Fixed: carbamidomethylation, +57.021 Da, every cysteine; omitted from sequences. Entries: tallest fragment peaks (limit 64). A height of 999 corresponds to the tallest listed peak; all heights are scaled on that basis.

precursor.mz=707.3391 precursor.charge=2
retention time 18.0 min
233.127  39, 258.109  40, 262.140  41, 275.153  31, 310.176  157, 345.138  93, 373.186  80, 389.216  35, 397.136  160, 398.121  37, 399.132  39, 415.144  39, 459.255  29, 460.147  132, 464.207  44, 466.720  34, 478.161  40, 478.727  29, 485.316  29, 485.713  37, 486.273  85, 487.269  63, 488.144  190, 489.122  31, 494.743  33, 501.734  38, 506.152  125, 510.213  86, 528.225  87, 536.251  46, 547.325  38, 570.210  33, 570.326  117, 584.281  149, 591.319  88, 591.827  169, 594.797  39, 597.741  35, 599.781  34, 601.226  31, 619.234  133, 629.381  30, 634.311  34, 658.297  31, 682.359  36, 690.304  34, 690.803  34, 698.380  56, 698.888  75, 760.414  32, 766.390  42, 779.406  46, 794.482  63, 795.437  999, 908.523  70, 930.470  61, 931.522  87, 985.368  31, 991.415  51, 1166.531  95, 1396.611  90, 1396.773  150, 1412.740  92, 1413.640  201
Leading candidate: ETDCIPQFIYK
Confidence: 99%
Formula: C64H96N14O20S | Calculated monoisotopic mass: 1412.6646 Da | Precursor mass error: -0.7 ppm | Bond coverage: 6 of 10 | Protein match: Transcriptional regulatory protein SAP30 (SAP30, P38429) | Location: 177-187 | Organism: Saccharomyces cerevisiae
Peak identities:
310.18 y2
373.19 internal-PQF
389.22 internal-QFI
478.16 a4
486.27 internal-IPQF
488.14 b4-H2O
506.15 b4
570.33 y4
601.23 b5-H2O
619.23 b5
634.31 y10-NH3^2
698.38 y5
795.44 y6
908.52 y7
991.42 b8

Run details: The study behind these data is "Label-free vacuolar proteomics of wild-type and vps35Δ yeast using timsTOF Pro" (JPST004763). Material from Saccharomyces cerevisiae was analysed. Enzyme used for proteolysis: trypsin. Source instrument: timsTOF Pro.